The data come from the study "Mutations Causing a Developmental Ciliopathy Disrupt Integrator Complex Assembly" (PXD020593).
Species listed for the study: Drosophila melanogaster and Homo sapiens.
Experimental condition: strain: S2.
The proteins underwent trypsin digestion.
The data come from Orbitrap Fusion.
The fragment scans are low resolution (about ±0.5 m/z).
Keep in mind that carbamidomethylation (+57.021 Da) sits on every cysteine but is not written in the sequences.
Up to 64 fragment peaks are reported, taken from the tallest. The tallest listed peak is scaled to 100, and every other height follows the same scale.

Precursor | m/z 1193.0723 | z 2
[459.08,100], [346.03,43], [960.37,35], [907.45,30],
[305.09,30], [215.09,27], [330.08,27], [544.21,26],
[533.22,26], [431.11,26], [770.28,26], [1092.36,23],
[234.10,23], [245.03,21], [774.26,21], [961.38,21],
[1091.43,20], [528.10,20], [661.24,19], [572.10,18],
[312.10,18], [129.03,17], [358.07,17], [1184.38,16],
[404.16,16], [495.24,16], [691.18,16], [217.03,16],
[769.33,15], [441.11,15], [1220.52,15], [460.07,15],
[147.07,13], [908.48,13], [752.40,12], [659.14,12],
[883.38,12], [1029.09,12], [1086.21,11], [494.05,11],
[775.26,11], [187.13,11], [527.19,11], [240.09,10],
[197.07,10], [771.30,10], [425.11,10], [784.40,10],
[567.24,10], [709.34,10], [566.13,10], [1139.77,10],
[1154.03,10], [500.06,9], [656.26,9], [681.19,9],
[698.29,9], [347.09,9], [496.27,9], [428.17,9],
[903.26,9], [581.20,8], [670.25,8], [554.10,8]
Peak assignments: [(459.08, "b4"), (960.37, "y9"), (907.45, "y16++"), (305.09, "y3"), (215.09, "b2"), (330.08, "b3"), (544.21, "a5"), (533.22, "y5"), (431.11, "a4"), (234.10, "y2"), (774.26, "y7"), (961.38, "y9 M+1"), (1091.43, "y10"), (661.24, "y6"), (572.10, "b5"), (312.10, "b3-H2O"), (129.03, "y1-H2O"), (404.16, "y4"), (217.03, "y2-NH3"), (441.11, "b4-H2O"), (1220.52, "y11"), (460.07, "b4 M+1"), (147.07, "y1"), (659.14, "b6"), (775.26, "y7 M+1"), (197.07, "b2-H2O"), (903.26, "y8"), (554.10, "b5-H2O")]
Putative peptide: ITDEISYEDVEMGELKEVASK, very strong, 99%
Chemical formula: C102H165N23O40S
Precursor error: -0.2 ppm
Explained intensity: 57%
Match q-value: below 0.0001
From protein: Integrator complex subunit 4 (IntS4, Q9W3E1)
Location: 114-134
Precursor neutral mass: 2384.130 Da
Order not shown by the fragments: I1-T2, Y7-V10